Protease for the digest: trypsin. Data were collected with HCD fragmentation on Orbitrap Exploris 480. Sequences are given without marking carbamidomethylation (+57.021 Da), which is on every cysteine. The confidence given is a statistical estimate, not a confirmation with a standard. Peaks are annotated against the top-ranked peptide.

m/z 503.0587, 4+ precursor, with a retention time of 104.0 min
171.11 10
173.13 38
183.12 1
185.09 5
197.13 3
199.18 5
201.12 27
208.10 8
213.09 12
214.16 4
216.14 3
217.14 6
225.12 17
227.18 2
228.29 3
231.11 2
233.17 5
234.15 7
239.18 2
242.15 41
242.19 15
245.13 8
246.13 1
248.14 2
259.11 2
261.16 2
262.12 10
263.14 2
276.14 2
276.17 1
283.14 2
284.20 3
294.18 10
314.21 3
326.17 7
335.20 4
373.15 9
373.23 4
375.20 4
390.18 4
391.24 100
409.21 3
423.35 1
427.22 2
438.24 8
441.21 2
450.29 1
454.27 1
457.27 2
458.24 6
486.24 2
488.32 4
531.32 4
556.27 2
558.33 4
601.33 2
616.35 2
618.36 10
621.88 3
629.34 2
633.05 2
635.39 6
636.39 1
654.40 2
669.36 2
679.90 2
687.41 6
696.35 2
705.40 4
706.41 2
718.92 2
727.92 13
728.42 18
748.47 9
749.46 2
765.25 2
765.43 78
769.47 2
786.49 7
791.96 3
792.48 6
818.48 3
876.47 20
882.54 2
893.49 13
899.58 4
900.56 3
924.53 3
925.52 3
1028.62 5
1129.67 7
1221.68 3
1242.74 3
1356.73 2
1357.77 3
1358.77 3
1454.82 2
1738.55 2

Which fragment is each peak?
mz,ion
173.13,a2
183.12,b2-H2O
201.12,b2
216.14,y2-H2O
234.15,y2
314.21,b3
326.17,PDL internal
335.20,y3
427.22,PDLT internal
450.29,y8++
454.27,LKPD internal
457.27,LTEL internal
531.32,y5
556.27,PDLTE internal
621.88,y11++
687.41,y6
718.92,y13-H2O++
727.92,y13++
728.42,y13++ isotope
749.46,b7-H2O
786.49,y7
791.96,y14++
882.54,y8-NH3
899.58,y8
1028.62,y9
1129.67,y10
1242.74,y11
1357.77,y12
1358.77,y12 isotope
1454.82,y13

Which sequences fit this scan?
ISLLKPDLTELVRPVTSK, high